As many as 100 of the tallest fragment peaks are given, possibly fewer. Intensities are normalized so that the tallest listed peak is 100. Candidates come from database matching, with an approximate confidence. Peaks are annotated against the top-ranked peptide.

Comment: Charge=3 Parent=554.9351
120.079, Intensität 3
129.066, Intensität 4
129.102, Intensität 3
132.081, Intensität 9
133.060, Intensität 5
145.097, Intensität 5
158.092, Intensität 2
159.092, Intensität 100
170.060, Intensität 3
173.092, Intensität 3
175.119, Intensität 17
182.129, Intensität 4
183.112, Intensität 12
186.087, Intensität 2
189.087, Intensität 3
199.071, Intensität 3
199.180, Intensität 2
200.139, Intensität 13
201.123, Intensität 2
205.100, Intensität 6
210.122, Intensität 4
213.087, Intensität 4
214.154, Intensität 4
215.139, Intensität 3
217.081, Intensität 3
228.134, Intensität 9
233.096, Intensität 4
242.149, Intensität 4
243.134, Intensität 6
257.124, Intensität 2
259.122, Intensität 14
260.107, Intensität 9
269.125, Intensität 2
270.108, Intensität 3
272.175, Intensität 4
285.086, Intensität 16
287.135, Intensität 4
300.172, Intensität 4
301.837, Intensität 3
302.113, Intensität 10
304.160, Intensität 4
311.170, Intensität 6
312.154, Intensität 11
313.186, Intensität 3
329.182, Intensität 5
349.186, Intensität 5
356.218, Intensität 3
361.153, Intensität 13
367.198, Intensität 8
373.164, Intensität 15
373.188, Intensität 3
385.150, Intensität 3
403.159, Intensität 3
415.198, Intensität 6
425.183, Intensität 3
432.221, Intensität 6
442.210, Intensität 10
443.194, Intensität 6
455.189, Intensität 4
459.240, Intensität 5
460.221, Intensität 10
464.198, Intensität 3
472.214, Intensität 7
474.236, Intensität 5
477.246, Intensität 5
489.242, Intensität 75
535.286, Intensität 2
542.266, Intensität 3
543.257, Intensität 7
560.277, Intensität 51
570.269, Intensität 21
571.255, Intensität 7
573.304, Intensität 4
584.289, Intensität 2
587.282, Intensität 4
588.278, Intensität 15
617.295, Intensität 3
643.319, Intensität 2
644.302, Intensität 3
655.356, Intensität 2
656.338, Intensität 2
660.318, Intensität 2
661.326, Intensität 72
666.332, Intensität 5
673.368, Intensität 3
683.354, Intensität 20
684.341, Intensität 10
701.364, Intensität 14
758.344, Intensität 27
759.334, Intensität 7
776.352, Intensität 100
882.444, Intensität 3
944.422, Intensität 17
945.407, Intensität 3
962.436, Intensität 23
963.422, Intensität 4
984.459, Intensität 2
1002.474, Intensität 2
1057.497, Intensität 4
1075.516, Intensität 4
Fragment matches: 175.12 y1 | 304.16 y2 | 432.22 y3 | 489.24 y4 | 560.28 y5 | 661.33 y6 | 776.35 y7 | 962.44 y8 | 1075.52 y9 | 228.13 b2 | 329.18 b3 | 460.22 b4 | 588.28 b5 | 701.36 b6 | 1002.47 b8 | 158.09 y1-NH3 | 287.14 y2-NH3 | 472.21 y4-NH3 | 542.27 y5-H2O | 543.26 y5-NH3 | 643.32 y6-H2O | 644.30 y6-NH3 | 758.34 y7-H2O | 944.42 y8-H2O | 945.41 y8-NH3 | 1057.50 y9-H2O | 210.12 b2-H2O | 311.17 b3-H2O | 312.15 b3-NH3 | 442.21 b4-H2O | 443.19 b4-NH3 | 570.27 b5-H2O | 571.26 b5-NH3 | 683.35 b6-H2O | 684.34 b6-NH3 | 984.46 b8-H2O | 200.14 a2 | 673.37 a6 | 129.07 internal AG | 145.10 internal TA-CO | 173.09 internal TA | 183.11 internal VT-H2O | 186.09 internal GQ | 189.09 internal DT-CO | 199.07 internal DT-H2O | 201.12 internal VT | 205.10 internal TM-CO | 214.15 internal QL-CO | 217.08 internal DT | 233.10 internal TM | 242.15 internal QL | 257.12 internal AGQ | 260.11 internal MQ | 272.18 internal LW-CO | 300.17 internal LW | 302.11 internal WD | 361.15 internal TMQ | 373.19 internal MQL | 385.15 internal WDT-H2O | 403.16 internal WDT | 415.20 internal LWD | 474.24 internal TMQL | 159.09 W immonium
Peptide candidates:
1. QVTMQLWDTAGQER: high
Elemental formula: C70H111N21O24S | Precursor error: +0.2 ppm | Backbone bonds with an ion: 12 of 13 | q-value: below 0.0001 | Taxon: Sordaria macrospora | Residues whose order the peaks leave open: Q1-V2

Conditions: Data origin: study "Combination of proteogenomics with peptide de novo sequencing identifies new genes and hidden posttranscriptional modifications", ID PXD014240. This sample is of Sordaria macrospora origin. Conditions of this sample: strain: R19027 (wild type); genotype: wild type; genome: PRJNA391581; material: mycelium; time: 7 days; medium: BMM liquid medium; method: trypsin digestion, pH 8. Protease: trypsin.